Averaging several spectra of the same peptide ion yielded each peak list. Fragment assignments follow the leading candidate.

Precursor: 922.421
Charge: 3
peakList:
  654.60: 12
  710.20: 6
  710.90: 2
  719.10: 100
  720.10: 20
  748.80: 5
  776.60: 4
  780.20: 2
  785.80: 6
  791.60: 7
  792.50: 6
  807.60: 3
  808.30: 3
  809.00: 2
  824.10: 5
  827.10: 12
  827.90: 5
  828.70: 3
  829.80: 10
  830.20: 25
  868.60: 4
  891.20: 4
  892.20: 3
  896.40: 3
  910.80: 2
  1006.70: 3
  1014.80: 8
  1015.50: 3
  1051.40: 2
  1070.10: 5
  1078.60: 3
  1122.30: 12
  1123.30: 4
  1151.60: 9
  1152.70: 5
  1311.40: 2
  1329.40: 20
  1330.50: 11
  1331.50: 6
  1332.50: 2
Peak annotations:
654.60	y12^2+
719.10	y13^2+
776.60	y14^2+
827.10	y15^2+
830.20	y22^3+
891.20	y16^2+
896.40	y8
1014.80	y18^2+
1078.60	y19^2+
1122.30	y20^2+
1151.60	y11
1152.70	y11 13C
1311.40	b11-H2O
1329.40	b11
1330.50	b11 13C
Best candidate: YDDESQC(+57.02)SKTDERPASYFAVAVAR, probable
Modifications: carbamidomethylation on C7
Cleavages seen: 11 of 23
Protein match: Ovotransferrin (P02789)
Location: 434-457
Species: Gallus gallus
Order taken from the database: Y1-D2, D3-E4, C7-S8, P14-S16, Y17-R24

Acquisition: The sample analysed here came from Gallus gallus. Fragmentation | CID. MS2 resolution: low (0.5 m/z tolerance).